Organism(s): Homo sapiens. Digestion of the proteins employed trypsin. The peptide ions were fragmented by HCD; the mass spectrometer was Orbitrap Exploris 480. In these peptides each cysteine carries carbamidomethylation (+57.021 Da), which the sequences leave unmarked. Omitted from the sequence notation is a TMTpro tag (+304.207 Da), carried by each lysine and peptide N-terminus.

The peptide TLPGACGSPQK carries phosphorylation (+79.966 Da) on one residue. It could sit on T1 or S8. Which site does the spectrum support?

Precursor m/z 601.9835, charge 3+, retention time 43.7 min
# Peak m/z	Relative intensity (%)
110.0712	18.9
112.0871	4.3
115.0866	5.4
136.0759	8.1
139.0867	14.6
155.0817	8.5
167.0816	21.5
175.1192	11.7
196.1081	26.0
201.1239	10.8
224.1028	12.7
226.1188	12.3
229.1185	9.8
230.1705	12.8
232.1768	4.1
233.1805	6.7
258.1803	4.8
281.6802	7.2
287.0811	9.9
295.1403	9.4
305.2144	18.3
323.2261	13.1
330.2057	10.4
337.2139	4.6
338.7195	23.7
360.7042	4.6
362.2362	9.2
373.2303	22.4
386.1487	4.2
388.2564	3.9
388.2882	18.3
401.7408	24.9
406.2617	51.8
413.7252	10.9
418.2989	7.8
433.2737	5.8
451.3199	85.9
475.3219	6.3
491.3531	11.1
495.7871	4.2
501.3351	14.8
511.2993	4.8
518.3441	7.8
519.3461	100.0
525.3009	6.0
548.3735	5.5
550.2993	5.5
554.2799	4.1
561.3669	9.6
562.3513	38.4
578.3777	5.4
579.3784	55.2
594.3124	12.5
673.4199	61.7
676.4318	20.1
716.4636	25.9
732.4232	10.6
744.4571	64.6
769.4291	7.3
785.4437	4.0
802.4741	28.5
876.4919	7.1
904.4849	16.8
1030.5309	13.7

The observation of b2 at 519.3461, b4 at 673.4199 and b5 at 744.4571 is consistent with S8 and inconsistent with T1. The modification is placed on S8, which gives TLPGACGS[Phospho]PQK.

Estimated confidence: almost certain, 99%
Fragment matches:
155.0817 → internal PG
226.1188 → internal PQ
281.6802 → y2-NH3^2+
305.2144 → intact tag
330.2057 → y3-NH3^2+
338.7195 → y3^2+
373.2303 → y4-H3PO4^2+
386.1487 → internal PGAC
401.7408 → y5-H3PO4^2+
406.2617 → b1
451.3199 → y1
491.3531 → a2
501.3351 → b2-H2O
519.3461 → b2
561.3669 → y2-H2O
562.3513 → y2-NH3
579.3784 → y2
594.3124 → y9-H3PO4^2+
673.4199 → b4
676.4318 → y3
716.4636 → a5
744.4571 → b5
802.4741 → y5-H3PO4
876.4919 → a6
904.4849 → b6
1030.5309 → b8-H3PO4